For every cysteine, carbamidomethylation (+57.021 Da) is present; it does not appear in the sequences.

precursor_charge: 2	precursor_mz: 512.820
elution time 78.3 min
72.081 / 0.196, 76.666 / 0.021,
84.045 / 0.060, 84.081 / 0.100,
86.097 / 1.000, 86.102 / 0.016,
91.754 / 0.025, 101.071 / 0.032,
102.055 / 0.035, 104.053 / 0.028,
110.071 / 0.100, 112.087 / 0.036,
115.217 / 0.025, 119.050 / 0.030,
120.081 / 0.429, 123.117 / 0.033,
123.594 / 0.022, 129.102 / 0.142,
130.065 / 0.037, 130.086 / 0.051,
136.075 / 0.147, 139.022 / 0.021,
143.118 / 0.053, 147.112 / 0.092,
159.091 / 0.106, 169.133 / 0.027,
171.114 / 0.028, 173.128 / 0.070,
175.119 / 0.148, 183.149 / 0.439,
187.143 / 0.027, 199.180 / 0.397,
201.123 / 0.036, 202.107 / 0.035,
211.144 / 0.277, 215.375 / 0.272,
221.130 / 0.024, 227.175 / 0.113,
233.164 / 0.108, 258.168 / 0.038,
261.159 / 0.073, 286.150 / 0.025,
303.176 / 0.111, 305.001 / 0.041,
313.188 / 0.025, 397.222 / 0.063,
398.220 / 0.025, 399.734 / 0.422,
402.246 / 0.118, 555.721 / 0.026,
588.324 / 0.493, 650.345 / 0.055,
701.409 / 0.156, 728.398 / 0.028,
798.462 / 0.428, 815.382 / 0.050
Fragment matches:
  175.119 y1
  303.176 y3
  402.246 y4
  588.324 y5
  701.409 y6
  798.462 y7
  399.734 y7++
  227.175 b2
  286.150 y3-NH3
  199.180 a2
  183.149 int(LP-CO)
  211.144 int(LP)
  397.222 int(PLW)
  72.081 imm V
  86.097 imm L/I
  112.087 imm R-NH3
  159.091 imm W
Rank 1: LLPLWVGAR
Match probability: 99%
Elemental formula: C50H81N13O10; Calculated monoisotopic mass: 1023.6229 Da; Intensity explained: 65%; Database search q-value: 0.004; Measured neutral mass: 1023.625 Da; Residues whose order the peaks leave open: G7-A8

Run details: Digested with trypsin. Fragment spectra were generated by HCD and measured on Q Exactive HF-X.